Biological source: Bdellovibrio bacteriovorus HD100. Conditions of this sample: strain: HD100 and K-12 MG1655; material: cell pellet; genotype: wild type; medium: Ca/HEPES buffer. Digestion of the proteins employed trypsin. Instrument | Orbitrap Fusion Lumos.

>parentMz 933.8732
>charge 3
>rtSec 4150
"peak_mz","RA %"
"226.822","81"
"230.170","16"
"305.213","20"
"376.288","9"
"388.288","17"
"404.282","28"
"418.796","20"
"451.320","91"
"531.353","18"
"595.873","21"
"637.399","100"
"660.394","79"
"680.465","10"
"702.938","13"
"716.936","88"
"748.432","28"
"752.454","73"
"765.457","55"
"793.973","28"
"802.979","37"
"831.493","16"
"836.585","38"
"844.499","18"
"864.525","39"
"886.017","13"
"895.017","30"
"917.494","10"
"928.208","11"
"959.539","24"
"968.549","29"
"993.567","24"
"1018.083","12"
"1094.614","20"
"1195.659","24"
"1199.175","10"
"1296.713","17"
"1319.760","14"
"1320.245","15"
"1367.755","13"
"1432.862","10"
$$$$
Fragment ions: {"y1": 451.320, "y2": 637.399, "y3": 765.457, "y4": 864.525, "y5": 993.567, "y6": 1094.614, "y7": 1195.659, "y8": 1296.713, "y9": 1367.755, "b1": 404.282, "b2": 836.585, "b2++": 418.796, "b4++": 531.353, "b5++": 595.873, "b6++": 660.394, "b7": 1432.862, "b7++": 716.936, "b8++": 752.454, "b9++": 802.979, "b12++": 968.549, "b13++": 1018.083, "y3-NH3": 748.432, "b9-H2O++": 793.973, "b10-H2O++": 844.499, "b11-H2O++": 895.017, "b12-H2O++": 959.539, "a1": 376.288, "intact tag": 305.213}
Possible identities: {"(+304.21)-VK(+304.21)PQEELATTTEVQWK(+304.21)": "near certain"}
Modified residues: a TMTpro tag on the N-terminus, a TMTpro tag on K2 and a TMTpro tag on K16
Calculated monoisotopic mass: 2798.6000 Da
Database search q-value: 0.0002
Protein: FecR protein domain-containing protein (Bd2405, Q6MKI5)
Residues: 325-340
Organism: Bdellovibrio bacteriovorus
Residues the ladder does not order: P3-Q4